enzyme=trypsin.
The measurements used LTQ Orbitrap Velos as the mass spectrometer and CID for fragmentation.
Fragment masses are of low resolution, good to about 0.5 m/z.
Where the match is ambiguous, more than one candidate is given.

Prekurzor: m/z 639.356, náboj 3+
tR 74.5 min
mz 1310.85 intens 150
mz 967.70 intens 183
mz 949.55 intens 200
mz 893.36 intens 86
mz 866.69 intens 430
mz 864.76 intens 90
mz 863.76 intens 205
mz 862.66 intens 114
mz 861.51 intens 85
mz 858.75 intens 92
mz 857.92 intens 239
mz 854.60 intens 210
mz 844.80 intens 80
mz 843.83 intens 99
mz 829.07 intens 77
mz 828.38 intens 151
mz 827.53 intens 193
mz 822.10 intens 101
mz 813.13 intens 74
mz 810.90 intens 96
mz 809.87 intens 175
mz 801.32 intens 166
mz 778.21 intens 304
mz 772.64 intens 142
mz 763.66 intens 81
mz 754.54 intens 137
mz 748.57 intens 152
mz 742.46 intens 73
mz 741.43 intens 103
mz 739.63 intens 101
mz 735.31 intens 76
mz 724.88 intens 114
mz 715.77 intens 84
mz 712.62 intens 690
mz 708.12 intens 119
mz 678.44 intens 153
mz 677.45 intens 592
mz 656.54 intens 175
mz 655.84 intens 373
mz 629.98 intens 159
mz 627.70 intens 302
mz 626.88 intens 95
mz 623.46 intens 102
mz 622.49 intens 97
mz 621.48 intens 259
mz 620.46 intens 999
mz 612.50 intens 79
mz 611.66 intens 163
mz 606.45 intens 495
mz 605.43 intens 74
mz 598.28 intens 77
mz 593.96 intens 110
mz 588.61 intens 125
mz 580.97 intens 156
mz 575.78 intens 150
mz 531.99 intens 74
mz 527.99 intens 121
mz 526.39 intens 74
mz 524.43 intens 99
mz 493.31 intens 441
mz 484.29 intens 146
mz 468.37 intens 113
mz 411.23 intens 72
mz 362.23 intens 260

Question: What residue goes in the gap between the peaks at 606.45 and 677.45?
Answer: A difference of 71.00 is observed; it matches alanine (A), residue mass 71.04.

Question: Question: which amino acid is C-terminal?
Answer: Lysine, written K.

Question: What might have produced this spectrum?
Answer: IALGLADSLLSNAAIMSQK, 99%

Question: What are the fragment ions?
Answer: y3 = 362.23 | b5 = 468.37 | b10^2+ = 484.29 | y4 = 493.31 | b11^2+ = 527.99 | y10^2+ = 531.99 | y11^2+ = 588.61 | y5 = 606.45 | b13-H2O^2+ = 611.66 | b13^2+ = 620.46 | b14^2+ = 655.84 | y6 = 677.45 | y6 13C = 678.44 | b15^2+ = 712.62 | y14^2+ = 724.88 | b8 = 741.43 | y7 = 748.57 | y15-H2O^2+ = 772.64 | b16^2+ = 778.21 | y16^2+ = 809.87 | b9 = 854.60 | y8 = 862.66 | y17^2+ = 866.69 | y9 = 949.55 | b10 = 967.70 | b14 = 1310.85